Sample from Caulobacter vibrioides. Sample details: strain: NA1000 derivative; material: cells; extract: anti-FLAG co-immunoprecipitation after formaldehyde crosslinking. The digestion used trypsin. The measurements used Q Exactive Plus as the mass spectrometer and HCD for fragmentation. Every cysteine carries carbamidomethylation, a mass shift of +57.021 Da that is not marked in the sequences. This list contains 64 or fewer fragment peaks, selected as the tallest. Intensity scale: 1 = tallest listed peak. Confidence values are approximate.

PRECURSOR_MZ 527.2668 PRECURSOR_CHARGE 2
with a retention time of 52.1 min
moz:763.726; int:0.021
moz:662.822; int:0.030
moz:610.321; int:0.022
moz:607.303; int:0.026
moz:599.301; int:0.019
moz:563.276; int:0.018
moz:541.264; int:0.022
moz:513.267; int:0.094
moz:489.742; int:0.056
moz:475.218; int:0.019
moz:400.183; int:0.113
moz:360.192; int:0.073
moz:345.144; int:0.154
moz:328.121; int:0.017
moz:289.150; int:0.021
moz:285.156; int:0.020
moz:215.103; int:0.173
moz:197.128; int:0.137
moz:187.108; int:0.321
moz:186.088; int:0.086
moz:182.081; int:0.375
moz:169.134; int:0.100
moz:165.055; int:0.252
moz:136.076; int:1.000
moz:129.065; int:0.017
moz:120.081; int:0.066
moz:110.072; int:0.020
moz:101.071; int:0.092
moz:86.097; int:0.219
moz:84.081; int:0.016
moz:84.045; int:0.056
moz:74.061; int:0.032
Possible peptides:
- DVGQLPVYY | 99%
Formula: C50H72N10O15; Monoisotopic mass: 1052.5179 Da; Mass error: +1.1 ppm; Matched intensity: 83%; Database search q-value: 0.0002; From protein: beta-glucosidase (CCNA_03149, A0A0H3CBJ4); Precursor neutral mass: 1052.519 Da; Peptide ends: one end was not made by the enzyme
Ions assigned:
m/z 182.081: y1
m/z 345.144: y2
m/z 541.264: y4
m/z 215.103: b2
m/z 400.183: b4
m/z 513.267: b5
m/z 610.321: b6
m/z 187.108: a2
m/z 169.134: internal PV-CO
m/z 186.088: internal GQ
m/z 197.128: internal PV
m/z 285.156: internal VGQ
m/z 360.192: internal PVY
m/z 84.045: immonium Q-NH3
m/z 86.097: immonium L/I
m/z 101.071: immonium Q
m/z 136.076: immonium Y